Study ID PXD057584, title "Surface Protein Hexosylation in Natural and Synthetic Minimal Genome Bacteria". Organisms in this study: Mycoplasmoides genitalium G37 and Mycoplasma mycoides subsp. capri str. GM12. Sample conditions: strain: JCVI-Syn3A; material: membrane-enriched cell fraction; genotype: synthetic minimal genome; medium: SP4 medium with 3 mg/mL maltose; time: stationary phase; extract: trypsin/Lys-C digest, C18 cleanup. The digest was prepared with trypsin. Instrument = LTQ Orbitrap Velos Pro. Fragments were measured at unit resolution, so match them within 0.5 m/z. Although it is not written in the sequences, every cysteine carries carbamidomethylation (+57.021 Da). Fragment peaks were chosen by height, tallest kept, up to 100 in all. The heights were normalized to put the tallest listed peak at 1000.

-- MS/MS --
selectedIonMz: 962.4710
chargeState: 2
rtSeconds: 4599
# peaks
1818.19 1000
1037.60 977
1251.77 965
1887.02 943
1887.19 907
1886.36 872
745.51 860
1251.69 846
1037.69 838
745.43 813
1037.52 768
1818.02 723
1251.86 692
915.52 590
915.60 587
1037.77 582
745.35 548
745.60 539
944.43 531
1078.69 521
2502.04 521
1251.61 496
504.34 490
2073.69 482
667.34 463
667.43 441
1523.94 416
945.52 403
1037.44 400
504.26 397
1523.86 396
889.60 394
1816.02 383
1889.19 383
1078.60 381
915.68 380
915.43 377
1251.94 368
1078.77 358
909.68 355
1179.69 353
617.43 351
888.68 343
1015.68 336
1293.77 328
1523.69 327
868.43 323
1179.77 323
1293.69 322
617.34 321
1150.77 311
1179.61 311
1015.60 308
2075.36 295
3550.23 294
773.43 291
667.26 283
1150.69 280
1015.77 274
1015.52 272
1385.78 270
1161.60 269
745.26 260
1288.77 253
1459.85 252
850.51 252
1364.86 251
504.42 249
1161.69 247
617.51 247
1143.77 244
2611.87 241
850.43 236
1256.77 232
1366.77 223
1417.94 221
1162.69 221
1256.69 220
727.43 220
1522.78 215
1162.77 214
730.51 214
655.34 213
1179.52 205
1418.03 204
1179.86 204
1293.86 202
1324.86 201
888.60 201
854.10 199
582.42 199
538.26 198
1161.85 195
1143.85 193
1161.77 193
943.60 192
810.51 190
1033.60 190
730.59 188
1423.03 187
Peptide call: SLSLTENTYGIYTGYNK (good, 90%)
Modified residues: none; Chemical formula: C86H130N20O30; Calculated monoisotopic mass: 1922.9262 Da; Matched intensity: 9%; Backbone bonds with an ion: 7 of 16; Measured neutral mass: 1922.927 Da; Specificity: one end was not made by the enzyme
Assigned peaks:
- 582.42: y5
- 727.43: b7-H2O or y6-H2O
- 745.26: y6 or b7
- 915.52: y8
- 1078.69: y9
- 1161.60: b11-H2O or y10-H2O
- 1179.69: y10
- 1293.77: y11
- 1324.86: b12-H2O
- 1423.03: y12
- 1523.94: y13